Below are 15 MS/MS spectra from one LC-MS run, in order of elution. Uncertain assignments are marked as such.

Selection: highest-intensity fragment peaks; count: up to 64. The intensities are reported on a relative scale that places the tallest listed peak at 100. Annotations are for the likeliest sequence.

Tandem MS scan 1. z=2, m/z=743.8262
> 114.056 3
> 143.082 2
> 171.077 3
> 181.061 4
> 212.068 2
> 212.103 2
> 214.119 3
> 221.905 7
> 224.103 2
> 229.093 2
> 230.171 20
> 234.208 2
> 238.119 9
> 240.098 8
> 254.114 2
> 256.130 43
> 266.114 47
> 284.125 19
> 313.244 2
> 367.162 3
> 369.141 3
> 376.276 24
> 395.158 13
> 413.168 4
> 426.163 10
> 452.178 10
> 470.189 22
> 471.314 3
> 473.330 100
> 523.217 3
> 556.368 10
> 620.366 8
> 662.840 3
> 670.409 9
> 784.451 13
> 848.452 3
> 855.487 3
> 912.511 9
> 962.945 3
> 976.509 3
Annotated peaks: b1 114.056, internal NN 229.093, intact tag 230.171, b3-H3PO4 284.125, y1 376.276, b4-H3PO4 413.168, b5-H3PO4 470.189, y2 473.330, y3-CH4SO 556.368, y3 620.366, y4-CH4SO 670.409, y5-CH4SO 784.451, y5 848.452, y6-CH4SO 855.487, y7-CH4SO 912.511, y7 976.509
Sequences that fit:
  [Acetyl]-AST[Phospho]EGANNM[Oxidation]PK[TMT6plex], probability 60%
  [Acetyl]-AS[Phospho]TEGANNM[Oxidation]PK[TMT6plex], probability 40%

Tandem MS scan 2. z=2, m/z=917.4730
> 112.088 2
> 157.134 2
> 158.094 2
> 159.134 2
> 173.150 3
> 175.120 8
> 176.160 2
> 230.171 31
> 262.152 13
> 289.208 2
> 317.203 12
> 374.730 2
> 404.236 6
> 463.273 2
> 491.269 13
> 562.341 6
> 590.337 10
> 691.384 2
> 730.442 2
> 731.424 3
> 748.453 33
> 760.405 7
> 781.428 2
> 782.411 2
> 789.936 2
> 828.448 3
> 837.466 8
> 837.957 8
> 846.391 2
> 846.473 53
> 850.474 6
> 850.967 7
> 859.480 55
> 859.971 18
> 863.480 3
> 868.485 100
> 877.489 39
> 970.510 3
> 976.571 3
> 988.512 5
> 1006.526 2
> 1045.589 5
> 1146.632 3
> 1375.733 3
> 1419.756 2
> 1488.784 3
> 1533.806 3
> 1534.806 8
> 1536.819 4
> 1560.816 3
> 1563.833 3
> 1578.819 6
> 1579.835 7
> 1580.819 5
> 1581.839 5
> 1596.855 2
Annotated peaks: immonium R-NH3 112.088, y1-NH3 158.094, y1 175.120, intact tag 230.171, y2 262.152, a1 289.208, b1 317.203, b2 404.236, a3 463.273, b3 491.269, a4 562.341, b4 590.337, b5 691.384, y4-H2O 730.442, y4-NH3 731.424, y4 748.453, b6-H3PO4 760.405, b11-H3PO4++ 781.428, y5 863.480, prec-H3PO4++ 868.485, y6 976.571, b8-H3PO4 988.512, y7-H3PO4 1045.589, y8-H3PO4 1146.632, y11-H3PO4 1419.756
Sequences that fit:
  [TMT6plex]-SSSVTS[Phospho]IDK[TMT6plex]ESR, probability 99%

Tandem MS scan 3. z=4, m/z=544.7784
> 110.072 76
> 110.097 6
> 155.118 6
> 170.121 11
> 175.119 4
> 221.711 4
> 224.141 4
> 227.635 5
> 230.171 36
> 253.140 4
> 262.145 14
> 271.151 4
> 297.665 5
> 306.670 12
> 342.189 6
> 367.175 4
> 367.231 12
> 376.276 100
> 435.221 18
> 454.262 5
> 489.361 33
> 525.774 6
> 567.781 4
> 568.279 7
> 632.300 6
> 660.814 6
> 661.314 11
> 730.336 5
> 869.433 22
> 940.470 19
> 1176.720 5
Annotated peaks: immonium H 110.072, b2++ 227.635, intact tag 230.171, b3-H2O++ 262.145, b3++ 271.151, b4-H2O++ 297.665, b4++ 306.670, b5++ 342.189, b1 367.231, y1 376.276, b7++ 435.221, b2 454.262, y2 489.361, b10++ 567.781, b11++ 632.300, b12++ 660.814, b7 869.433, b8 940.470
Sequences that fit:
  [TMT6plex]-HSSAAADAHGEGSS[Phospho]LLK[TMT6plex], probability 55%
  [TMT6plex]-HSSAAADAHGEGS[Phospho]SLLK[TMT6plex], probability 40%

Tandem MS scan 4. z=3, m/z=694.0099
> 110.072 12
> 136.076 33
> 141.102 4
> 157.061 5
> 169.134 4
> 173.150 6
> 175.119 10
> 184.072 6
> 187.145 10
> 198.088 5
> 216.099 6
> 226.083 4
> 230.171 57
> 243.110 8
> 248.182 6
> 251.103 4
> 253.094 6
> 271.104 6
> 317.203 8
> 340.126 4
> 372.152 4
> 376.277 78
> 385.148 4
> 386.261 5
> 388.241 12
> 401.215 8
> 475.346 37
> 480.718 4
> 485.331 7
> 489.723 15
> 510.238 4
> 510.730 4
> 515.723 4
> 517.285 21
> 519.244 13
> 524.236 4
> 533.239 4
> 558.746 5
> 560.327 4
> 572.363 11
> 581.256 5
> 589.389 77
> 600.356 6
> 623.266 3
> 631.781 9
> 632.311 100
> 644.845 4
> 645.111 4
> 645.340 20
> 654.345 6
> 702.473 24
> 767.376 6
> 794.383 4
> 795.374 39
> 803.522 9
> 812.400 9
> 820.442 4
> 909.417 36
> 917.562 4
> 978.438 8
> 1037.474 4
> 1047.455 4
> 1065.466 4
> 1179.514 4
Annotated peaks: immonium Y 136.076, internal NT-H2O 198.088, internal NT 216.099, intact tag 230.171, b1 317.203, y1 376.277, b2 388.241, y2 475.346, b3 517.285, y3-NH3 572.363, y3 589.389, b4 632.311, y4 702.473, a5 767.376, b5 795.374, y5 803.522, b6 909.417, y6 917.562, b7-H3PO4 978.438, b8-H3PO4 1065.466, b9-H3PO4 1179.514
Sequences that fit:
  [TMT6plex]-SAEDYNS[Phospho]SNTLNVK[TMT6plex], probability 90%
  [TMT6plex]-SAEDYNSS[Phospho]NTLNVK[TMT6plex], probability 10%

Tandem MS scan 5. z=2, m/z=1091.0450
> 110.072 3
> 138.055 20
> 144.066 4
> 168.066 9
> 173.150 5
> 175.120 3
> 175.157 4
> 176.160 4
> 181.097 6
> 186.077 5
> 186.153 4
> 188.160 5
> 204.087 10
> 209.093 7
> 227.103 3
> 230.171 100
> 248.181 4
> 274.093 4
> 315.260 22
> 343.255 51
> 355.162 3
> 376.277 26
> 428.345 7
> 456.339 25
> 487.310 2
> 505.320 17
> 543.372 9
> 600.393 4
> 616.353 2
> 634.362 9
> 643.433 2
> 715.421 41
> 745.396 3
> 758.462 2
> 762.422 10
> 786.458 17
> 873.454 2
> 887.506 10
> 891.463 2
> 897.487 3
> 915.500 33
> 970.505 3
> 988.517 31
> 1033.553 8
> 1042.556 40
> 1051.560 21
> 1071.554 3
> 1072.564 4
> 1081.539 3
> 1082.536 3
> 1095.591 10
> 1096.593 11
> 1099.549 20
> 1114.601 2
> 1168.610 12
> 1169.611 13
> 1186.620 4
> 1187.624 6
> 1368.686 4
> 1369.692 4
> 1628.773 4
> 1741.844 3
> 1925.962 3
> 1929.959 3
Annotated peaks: internal EP-H2O 209.093, internal EP 227.103, intact tag 230.171, a1 315.260, b1 343.255, internal PEQ 355.162, y1 376.277, a2 428.345, b2 456.339, y2-H2O 487.310, y2 505.320, b3 543.372, b4 600.393, y3-H2O 616.353, y3 634.362, b5 715.421, y4-NH3 745.396, a6 758.462, y4 762.422, b6 786.458, y5-H2O 873.454, a7 887.506, y5 891.463, b7-H2O 897.487, b7 915.500, y6-H2O 970.505, y6 988.517, y7-H3PO4 1071.554, prec-NH3++ 1082.536, b9-H3PO4 1095.591, b9-H3PO4 isotope 1096.593, y8-H3PO4 1168.610, y8-H3PO4 isotope 1169.611, y10-H3PO4 1368.686, y10-H3PO4 isotope 1369.692
Sequences that fit:
  [TMT6plex]-LISGDAEPT[Phospho]PEQEEK[TMT6plex], probability 99%

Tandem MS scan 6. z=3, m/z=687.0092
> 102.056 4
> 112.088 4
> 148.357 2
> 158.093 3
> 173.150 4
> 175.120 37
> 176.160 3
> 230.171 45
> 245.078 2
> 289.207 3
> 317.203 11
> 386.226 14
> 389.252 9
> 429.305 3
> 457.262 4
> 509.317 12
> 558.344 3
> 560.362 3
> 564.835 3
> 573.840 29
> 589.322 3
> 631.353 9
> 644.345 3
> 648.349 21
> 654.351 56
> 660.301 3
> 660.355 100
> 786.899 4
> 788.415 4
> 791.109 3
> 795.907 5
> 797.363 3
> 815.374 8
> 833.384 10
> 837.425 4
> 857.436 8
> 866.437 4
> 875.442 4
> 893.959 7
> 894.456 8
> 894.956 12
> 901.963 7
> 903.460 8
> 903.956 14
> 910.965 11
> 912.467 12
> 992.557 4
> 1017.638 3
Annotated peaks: immonium E 102.056, immonium R-NH3 112.088, y1-NH3 158.093, y1 175.120, intact tag 230.171, internal ED 245.078, a1 289.207, b1 317.203, b2-H3PO4 386.226, y3 389.252, internal AK[TMT6plex] 429.305, b3-H3PO4 457.262, y7++ 509.317, internal EAK[TMT6plex] 558.344, y8-H2O++ 564.835, y8++ 573.840, y9++ 631.353, prec-H3PO4+++ 654.351, b11-H3PO4++ 786.899, y12++ 788.415, b6-H3PO4 815.374, b12-H3PO4++ 837.425
Sequences that fit:
  [TMT6plex]-SS[Phospho]ANEDEAK[TMT6plex]AETIR, probability 98%

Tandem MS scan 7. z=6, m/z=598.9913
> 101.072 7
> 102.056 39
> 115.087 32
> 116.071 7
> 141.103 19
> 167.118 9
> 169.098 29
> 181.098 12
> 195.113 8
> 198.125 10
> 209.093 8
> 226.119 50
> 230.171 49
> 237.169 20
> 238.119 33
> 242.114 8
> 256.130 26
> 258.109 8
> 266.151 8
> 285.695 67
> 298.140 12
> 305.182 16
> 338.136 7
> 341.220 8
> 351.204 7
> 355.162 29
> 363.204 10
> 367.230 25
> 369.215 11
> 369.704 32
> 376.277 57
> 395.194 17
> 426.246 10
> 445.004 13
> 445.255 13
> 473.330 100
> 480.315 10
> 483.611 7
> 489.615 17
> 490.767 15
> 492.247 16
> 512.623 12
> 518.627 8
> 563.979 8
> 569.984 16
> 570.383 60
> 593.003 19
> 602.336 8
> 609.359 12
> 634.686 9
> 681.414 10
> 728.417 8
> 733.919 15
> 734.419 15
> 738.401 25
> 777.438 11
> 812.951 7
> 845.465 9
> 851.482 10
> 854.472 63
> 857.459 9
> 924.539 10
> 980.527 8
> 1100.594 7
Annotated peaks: immonium Q 101.072, immonium E 102.056, internal PA-CO 141.103, internal PP-CO 167.118, internal PA 169.098, internal PP 195.113, internal PQ-CO 198.125, internal PQ 226.119, intact tag 230.171, y2++ 237.169, internal PAS-H2O 238.119, internal PAS 256.130, internal QE 258.109, internal PPA 266.151, y3++ 285.695, internal PAE 298.140, b3++ 305.182, internal PQE 355.162, internal PPPA 363.204, b1 367.230, internal PASL 369.215, b4++ 369.704, y1 376.277, internal PPAE 395.194, b5++ 426.246, y2 473.330, b2 480.315, b8+++ 489.615, b6++ 490.767, internal PPPAE 492.247, b9+++ 518.627, y3 570.383, b3 609.359, y4-H2O 681.414, b8++ 733.919, b8++ isotope 734.419, b4 738.401, b9++ 777.438, b10++ 812.951, b5 851.482, b11-H3PO4++ 854.472, y6 924.539, b6 980.527
Sequences that fit:
  [TMT6plex]-HLEELEEK[TMT6plex]SAT[Phospho]PPPAEPASLPQEPPK[TMT6plex], probability 98%

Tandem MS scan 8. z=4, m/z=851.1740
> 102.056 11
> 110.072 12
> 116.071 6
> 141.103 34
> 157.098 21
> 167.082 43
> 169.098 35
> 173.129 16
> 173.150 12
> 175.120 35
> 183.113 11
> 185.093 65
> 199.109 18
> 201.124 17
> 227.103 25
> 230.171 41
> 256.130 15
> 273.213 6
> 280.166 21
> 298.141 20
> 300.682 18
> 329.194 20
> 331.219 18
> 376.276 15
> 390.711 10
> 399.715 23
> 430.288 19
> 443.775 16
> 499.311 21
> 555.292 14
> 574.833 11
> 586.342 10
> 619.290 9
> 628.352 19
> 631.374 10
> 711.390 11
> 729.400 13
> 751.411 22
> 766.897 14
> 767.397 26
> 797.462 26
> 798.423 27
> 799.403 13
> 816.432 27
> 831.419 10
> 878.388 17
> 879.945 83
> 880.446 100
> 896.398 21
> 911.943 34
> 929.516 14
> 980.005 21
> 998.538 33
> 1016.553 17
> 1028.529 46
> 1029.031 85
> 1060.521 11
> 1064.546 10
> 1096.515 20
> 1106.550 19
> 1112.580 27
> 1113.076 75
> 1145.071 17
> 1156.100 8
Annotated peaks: immonium E 102.056, y1 175.120, intact tag 230.171, y3-CH4SO 329.194, b1 331.219, b2 430.288, b3-H3PO4 499.311, y5-CH4SO 555.292, y5 619.290, b4-H3PO4 628.352, b5-H3PO4 729.400, y7-CH4SO 751.411, b6-H3PO4 816.432, y16-CH4SO++ 879.945, y16-CH4SO++ isotope 880.446, b6-H2O 896.398, y16++ 911.943, b7-H3PO4 929.516, b8-H3PO4 1016.553, y19-CH4SO++ 1028.529, y19-CH4SO++ isotope 1029.031, y19++ 1060.521, b8-H2O 1096.515, y10-CH4SO 1106.550
Sequences that fit:
  [TMT6plex]-TVS[Phospho]ETSLSPAPSLPEAAQRPEEPVPEAM[Oxidation]R, probability 85%

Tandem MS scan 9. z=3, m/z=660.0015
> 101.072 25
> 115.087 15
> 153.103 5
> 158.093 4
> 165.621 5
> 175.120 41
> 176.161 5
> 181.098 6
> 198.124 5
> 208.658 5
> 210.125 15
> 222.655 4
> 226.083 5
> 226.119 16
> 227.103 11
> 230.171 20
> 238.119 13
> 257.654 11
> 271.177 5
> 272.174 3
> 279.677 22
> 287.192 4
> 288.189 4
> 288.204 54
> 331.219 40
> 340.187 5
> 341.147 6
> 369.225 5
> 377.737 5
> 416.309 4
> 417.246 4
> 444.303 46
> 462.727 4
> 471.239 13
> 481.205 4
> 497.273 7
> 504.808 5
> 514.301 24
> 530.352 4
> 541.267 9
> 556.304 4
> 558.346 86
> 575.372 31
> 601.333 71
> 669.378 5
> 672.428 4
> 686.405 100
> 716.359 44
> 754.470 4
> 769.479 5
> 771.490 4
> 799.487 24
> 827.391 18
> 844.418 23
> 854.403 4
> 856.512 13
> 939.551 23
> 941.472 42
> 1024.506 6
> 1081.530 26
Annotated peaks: immonium Q 101.072, y1-NH3 158.093, y1 175.120, internal PQ-CO 198.124, internal PQ 226.119, internal PE 227.103, intact tag 230.171, y4++ 257.654, y2-NH3 271.177, y2 288.204, b1 331.219, internal PEL 340.187, internal PQD 341.147, a2 416.309, y3 417.246, b2 444.303, y8-NH3++ 462.727, y8++ 471.239, y4-NH3 497.273, y4 514.301, a3 530.352, y10-H3PO4++ 541.267, b3 558.346, y5 601.333, b4-NH3 669.378, b4 686.405, y6 716.359, a5 771.490, b5 799.487, y7-NH3 827.391, y7 844.418, b6 856.512, b7-H3PO4 939.551, y8 941.472, y9-H3PO4 1024.506, y10-H3PO4 1081.530
Sequences that fit:
  [TMT6plex]-TLNQLGT[Phospho]PQDSPELR, probability 99%

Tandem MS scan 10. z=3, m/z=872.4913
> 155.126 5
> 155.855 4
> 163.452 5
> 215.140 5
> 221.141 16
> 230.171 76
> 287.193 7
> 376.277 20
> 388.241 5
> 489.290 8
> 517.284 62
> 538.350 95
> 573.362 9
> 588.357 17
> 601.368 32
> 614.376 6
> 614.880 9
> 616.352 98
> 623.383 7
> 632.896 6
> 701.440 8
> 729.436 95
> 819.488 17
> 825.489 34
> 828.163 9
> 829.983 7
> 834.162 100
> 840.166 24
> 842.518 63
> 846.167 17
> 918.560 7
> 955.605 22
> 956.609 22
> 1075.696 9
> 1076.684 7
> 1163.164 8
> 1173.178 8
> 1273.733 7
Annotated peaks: internal IT 215.140, intact tag 230.171, b1 287.193, y1 376.277, b2 388.241, a3 489.290, b3 517.284, y6++ 538.350, a4 588.357, b4 616.352, y8-H3PO4++ 623.383, a5 701.440, b5 729.436, b6 842.518, b7 955.605, b7 isotope 956.609, y6 1075.696
Sequences that fit:
  [TMT6plex]-GTEVIIITTDTS[Phospho]PSGTK[TMT6plex]K[TMT6plex], probability 80%
  [TMT6plex]-GTEVIIITTDT[Phospho]SPSGTK[TMT6plex]K[TMT6plex], probability 15%

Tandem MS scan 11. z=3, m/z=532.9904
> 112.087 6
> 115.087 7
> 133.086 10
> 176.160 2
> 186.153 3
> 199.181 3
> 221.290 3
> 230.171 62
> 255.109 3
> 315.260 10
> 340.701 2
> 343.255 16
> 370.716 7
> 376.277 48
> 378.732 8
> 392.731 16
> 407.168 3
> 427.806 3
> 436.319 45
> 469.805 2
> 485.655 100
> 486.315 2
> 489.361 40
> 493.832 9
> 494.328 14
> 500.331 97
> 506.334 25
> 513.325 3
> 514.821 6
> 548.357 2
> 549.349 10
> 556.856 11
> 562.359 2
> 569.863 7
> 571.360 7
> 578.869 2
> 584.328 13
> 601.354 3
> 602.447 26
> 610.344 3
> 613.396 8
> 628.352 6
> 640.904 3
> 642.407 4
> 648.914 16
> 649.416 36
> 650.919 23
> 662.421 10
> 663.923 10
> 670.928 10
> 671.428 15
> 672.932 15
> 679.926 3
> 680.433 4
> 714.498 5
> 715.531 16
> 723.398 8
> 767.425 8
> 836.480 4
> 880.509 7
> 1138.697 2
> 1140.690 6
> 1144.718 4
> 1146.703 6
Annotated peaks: immonium R-NH3 112.087, intact tag 230.171, a1 315.260, b1 343.255, y1 376.277, b5-H3PO4++ 392.731, y5-NH3++ 427.806, y5++ 436.319, y2 489.361, y6++ 493.832, prec-H3PO4+++ 500.331, b3-H3PO4 513.325, b8-H3PO4++ 562.359, y8-H3PO4++ 578.869, y3 602.447, b4-H3PO4 628.352, y4 715.531
Sequences that fit:
  [TMT6plex]-ITS[Phospho]DRLLIK[TMT6plex], probability 65%
  [TMT6plex]-IT[Phospho]SDRLLIK[TMT6plex], probability 35%

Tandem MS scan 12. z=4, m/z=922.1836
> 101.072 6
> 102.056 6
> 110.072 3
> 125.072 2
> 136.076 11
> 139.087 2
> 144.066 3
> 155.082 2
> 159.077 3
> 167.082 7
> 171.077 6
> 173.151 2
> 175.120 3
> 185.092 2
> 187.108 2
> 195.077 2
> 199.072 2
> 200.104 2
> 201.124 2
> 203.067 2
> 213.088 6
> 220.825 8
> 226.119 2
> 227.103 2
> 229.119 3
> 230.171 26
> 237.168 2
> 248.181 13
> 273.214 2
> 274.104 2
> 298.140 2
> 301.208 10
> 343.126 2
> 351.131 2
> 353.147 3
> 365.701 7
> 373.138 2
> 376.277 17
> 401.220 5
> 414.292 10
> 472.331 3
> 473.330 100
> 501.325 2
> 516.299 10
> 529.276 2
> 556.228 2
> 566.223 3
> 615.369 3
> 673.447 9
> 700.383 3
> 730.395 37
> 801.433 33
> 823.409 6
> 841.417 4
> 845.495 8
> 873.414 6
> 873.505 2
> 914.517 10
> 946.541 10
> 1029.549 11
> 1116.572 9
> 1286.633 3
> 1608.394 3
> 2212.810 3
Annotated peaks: immonium Q 101.072, immonium E 102.056, internal PG 155.082, internal TG 159.077, internal PD-CO 185.092, internal AQ 200.104, internal IS 201.124, internal DS 203.067, internal PD 213.088, internal LD 229.119, intact tag 230.171, y2++ 237.168, a1 273.214, internal GSE 274.104, b1 301.208, internal QED 373.138, y1 376.277, b2 414.292, y2 473.330, b3 501.325, b4 615.369, y4 673.447, b5 730.395, b6 801.433, y6 845.495, b7 914.517, y7 946.541, b8 1029.549, b9 1116.572
Sequences that fit:
  [TMT6plex]-AISNDALDSSTPGSEGSS[Phospho]PDAQEDVTGDSLPK[TMT6plex], probability 30%
  [TMT6plex]-AISNDALDSST[Phospho]PGSEGSSPDAQEDVTGDSLPK[TMT6plex], probability 30%
  [TMT6plex]-AISNDALDSS[Phospho]TPGSEGSSPDAQEDVTGDSLPK[TMT6plex], probability 10%
  [TMT6plex]-AISNDALDSSTPGSEGS[Phospho]SPDAQEDVTGDSLPK[TMT6plex], probability 10%

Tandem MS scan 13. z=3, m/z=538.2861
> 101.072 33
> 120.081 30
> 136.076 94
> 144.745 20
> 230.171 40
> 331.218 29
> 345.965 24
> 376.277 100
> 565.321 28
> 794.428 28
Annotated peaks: immonium Q 101.072, immonium F 120.081, immonium Y 136.076, intact tag 230.171, b1 331.218, y1 376.277, b3 565.321, b5 794.428
Sequences that fit:
  [TMT6plex]-TFSTQY[Phospho]SLK[TMT6plex], probability 55%
  [TMT6plex]-TFSTQYS[Phospho]LK[TMT6plex], probability 40%

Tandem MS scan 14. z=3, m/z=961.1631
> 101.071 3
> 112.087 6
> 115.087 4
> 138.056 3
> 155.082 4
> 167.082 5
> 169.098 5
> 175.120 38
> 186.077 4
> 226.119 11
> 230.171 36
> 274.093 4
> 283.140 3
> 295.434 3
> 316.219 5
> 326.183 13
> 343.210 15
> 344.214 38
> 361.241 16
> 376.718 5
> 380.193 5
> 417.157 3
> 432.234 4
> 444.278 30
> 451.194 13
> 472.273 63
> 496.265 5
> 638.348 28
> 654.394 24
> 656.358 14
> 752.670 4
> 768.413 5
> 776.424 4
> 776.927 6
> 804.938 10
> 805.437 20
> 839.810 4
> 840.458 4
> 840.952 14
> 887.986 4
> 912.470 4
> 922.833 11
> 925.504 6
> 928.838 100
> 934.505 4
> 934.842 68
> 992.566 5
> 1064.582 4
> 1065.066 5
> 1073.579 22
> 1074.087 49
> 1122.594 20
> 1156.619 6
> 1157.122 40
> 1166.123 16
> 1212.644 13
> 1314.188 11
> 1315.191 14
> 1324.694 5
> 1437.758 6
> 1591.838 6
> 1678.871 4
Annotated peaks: immonium Q 101.071, immonium R-NH3 112.087, y1 175.120, internal AGP 226.119, intact tag 230.171, internal AGPG 283.140, a1 316.219, y3-NH3 326.183, y3 343.210, b1 344.214, internal PGPAG 380.193, a2 444.278, b2 472.273, b4-H3PO4 638.348, y6 654.394, y16++ 776.424, y16++ isotope 776.927, y17++ 804.938, y18++ 840.458, y19-H2O++ 887.986, y20++ 925.504, b7-H3PO4 934.505, y10-NH3 992.566, y23-H2O++ 1064.582, y23-NH3++ 1065.066, y23++ 1073.579, y23++ isotope 1074.087, y25-H3PO4++ 1156.619, y12-NH3 1212.644, y15-NH3 1437.758, y17-NH3 1591.838
Sequences that fit:
  [TMT6plex]-NQPS[Phospho]PQAGLAGPGPAGYGAARPTIPAR, probability 90%

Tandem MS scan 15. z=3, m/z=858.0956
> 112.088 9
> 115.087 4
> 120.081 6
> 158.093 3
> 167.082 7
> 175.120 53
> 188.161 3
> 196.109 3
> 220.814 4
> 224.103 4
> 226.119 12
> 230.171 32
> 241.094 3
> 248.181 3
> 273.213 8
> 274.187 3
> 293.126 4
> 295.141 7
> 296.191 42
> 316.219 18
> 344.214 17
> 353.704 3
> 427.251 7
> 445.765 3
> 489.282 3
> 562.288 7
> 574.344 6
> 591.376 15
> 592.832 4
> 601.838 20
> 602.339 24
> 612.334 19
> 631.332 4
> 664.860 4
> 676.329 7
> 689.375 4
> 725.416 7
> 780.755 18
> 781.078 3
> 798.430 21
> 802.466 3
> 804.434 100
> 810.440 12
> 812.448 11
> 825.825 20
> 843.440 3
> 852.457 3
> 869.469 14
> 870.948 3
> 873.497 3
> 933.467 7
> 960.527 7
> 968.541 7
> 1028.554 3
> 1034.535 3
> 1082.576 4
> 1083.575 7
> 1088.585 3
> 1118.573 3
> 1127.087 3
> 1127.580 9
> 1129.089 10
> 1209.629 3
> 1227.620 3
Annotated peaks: immonium R-NH3 112.088, immonium F 120.081, y1-NH3 158.093, y1 175.120, intact tag 230.171, y4++ 296.191, a1 316.219, b1 344.214, y5++ 353.704, b2-CH4SO 427.251, y7++ 445.765, y8++ 489.282, b3 562.288, y4-NH3 574.344, y4 591.376, y10-H2O++ 592.832, y10++ 601.838, y10++ isotope 602.339, b4-CH4SO 612.334, y12-H3PO4++ 664.860, b4 676.329, y5-NH3 689.375, b5-CH4SO 725.416, y6-NH3 802.466, b6-CH4SO 812.448, y16-H3PO4++ 843.440, b7-CH4SO 869.469, y7-NH3 873.497, b7 933.467, y8-NH3 960.527, b8-CH4SO 968.541, b9-CH4SO 1082.576, y9-NH3 1088.585
Sequences that fit:
  [TMT6plex]-NM[Oxidation]ANLSGVNGS[Phospho]PQSALDFIRR, probability 99%

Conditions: Sample source (organism): Mus musculus. Experimental condition: method: TMT labelled, phosphopeptide enrichment, LC-MS/MS. Digestion protease: trypsin. Fragmentation used: HCD.